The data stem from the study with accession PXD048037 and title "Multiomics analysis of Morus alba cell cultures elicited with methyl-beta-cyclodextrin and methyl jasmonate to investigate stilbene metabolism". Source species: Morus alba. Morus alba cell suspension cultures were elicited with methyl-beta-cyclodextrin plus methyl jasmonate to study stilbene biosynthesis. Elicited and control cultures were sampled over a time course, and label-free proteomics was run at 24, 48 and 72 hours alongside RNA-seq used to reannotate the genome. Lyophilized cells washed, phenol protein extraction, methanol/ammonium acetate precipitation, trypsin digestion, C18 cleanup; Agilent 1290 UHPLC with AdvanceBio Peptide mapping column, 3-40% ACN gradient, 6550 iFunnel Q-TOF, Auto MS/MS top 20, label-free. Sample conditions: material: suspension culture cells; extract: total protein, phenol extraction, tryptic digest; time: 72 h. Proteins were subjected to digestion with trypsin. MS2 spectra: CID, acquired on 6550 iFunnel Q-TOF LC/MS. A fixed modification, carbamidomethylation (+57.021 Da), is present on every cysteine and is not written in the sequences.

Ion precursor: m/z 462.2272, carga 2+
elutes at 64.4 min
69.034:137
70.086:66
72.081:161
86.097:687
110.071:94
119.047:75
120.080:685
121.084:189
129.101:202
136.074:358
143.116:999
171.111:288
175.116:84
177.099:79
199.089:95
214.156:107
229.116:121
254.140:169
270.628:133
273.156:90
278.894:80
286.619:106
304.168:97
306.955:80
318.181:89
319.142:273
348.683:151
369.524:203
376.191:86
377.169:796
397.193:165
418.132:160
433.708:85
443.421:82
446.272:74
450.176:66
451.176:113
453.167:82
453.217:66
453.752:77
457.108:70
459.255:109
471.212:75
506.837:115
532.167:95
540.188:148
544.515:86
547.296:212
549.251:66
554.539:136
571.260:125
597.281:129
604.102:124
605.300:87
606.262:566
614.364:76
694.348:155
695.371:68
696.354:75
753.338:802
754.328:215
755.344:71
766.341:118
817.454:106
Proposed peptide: GLFGVMHY (0.98)
Modified residues: none
Formula: C44H62N10O10S
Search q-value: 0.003
Source protein: phosphoenolpyruvate carboxykinase (ATP) (L484_025529, W9RZL3)
Position in protein: 331-338
Measured neutral mass: 922.440 Da
Peptide ends: one end was not made by the enzyme
Residues the ladder does not order: H7-Y8
Peak annotations: 72.081: immonium V, 86.097: immonium L/I, 110.071: immonium H, 120.080: immonium F, 121.084: immonium F 13C, 136.074: immonium Y, 143.116: a(2), 171.111: b(2), 318.181: b(3), 319.142: y(2), 377.169: y(6)(2+), 433.708: y(7)(2+), 450.176: y(3), 453.217: prec-H2O(2+), 549.251: y(4), 605.300: b(6), 606.262: y(5), 753.338: y(6)